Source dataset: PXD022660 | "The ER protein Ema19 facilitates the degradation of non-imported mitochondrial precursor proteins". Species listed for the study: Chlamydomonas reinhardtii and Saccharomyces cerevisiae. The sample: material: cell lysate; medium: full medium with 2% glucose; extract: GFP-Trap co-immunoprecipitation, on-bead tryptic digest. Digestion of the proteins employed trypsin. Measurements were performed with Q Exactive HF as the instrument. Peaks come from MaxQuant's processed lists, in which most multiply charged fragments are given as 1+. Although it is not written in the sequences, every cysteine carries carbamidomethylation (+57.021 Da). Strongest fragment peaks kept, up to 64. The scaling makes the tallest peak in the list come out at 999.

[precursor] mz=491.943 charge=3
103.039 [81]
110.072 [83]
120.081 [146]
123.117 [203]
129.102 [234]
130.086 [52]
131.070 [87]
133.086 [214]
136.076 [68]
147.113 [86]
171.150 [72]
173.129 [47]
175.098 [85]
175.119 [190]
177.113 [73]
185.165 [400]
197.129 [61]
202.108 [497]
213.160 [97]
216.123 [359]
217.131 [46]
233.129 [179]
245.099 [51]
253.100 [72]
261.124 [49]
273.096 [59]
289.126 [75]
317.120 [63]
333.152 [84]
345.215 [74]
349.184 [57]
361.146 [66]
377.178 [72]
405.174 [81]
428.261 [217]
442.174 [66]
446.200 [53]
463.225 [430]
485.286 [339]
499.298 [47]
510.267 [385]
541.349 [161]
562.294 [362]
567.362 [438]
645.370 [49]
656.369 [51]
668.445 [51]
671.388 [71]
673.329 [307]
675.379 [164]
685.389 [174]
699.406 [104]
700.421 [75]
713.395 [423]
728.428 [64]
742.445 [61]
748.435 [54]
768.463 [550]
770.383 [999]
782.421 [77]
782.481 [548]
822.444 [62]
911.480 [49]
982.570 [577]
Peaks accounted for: 120.081: F immonium, 175.098: y_3++, 175.119: y_1+, 177.113: b_3-NH3++, 349.184: y_3+, 446.200: y_4-NH3+, 463.225: y_4+, 562.294: y_5+, 671.388: b_6+, 675.379: y_6+, 782.421: b_7-NH3+
Putative peptide: QIKPFGQLVNSSR (99%)
PTMs: none | Cleavages seen: 6 of 12 | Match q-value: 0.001 | Protein: Coatomer subunit gamma (SEC21, P32074) | Neutral mass: 1472.807 Da | Peptide ends: one end was not made by the enzyme